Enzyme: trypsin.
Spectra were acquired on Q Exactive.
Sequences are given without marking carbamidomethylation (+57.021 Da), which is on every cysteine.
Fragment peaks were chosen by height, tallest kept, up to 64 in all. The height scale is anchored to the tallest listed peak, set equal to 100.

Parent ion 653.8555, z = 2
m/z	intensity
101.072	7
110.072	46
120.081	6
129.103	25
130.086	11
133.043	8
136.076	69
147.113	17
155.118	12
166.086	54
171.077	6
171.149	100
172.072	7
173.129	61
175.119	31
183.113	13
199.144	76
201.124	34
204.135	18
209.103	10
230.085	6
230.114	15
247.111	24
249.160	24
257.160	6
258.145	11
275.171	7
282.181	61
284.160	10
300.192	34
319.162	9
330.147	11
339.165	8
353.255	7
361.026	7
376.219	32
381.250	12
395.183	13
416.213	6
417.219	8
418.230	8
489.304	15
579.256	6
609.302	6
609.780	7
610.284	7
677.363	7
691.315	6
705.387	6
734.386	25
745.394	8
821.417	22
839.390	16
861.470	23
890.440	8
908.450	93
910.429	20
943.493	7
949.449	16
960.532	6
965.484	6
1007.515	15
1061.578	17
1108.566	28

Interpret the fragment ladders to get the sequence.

A precursor at m/z 653.8555 with charge 2+ means a neutral mass of 1305.696 Da.

The y-ion series, read from the C-terminus, with a start of 19.018 (water plus a proton):
y1 147.113: +128.095 = K
y2 275.171: +128.058 = Q
y3 376.219: +101.048 = T
y4 489.304: +113.085 = L/I
y6 677.363: +188.059 = possibly G + M
y7 734.386: +57.023 = G
y8 821.417: +87.031 = S
y9 908.450: +87.033 = S
y10 1007.515: +99.065 = V
y11 1108.566: +101.051 = T
MH+ minus the last y ion: 198.14 = possibly V + V

b series | from N-terminus | start H+ (1.007):
b2 199.144: +198.137 = possibly V + V
b3 300.192: +101.048 = T

The steps fix <198.137>TVSSG<188.059>LTQK, where a mass stands for residues that they leave open. L is written for L/I.

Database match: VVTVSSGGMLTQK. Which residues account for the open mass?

198.137: VV, 198.137 by calculation
188.059: GM, 188.062 by calculation
Whole peptide: calculated 1305.696 Da, measured 1305.696.

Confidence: 99%
Labelled peaks: 101.072 = immonium Q, 129.103 = y(1)-H2O, 130.086 = y(1)-NH3, 147.113 = y(1), 171.149 = a(2), 173.129 = internal VT-CO, 183.113 = internal VT-H2O, 199.144 = b(2), 201.124 = internal VT, 230.114 = internal TQ, 257.160 = y(2)-H2O, 258.145 = y(2)-NH3, 275.171 = y(2), 282.181 = b(3)-H2O, 300.192 = b(3), 376.219 = y(3), 381.250 = b(4)-H2O, 489.304 = y(4), 677.363 = y(6), 734.386 = y(7), 821.417 = y(8), 890.440 = y(9)-H2O, 908.450 = y(9), 1007.515 = y(10), 1108.566 = y(11)
Another precursor seems to contribute: VM[Oxidation]TVTQTLVDGK/2 at m/z 654.35, with 204.135 = y(2), 247.111 = b(2), 319.162 = y(3), 418.230 = y(4), 861.470 = y(8), 960.532 = y(9), 1061.578 = y(10)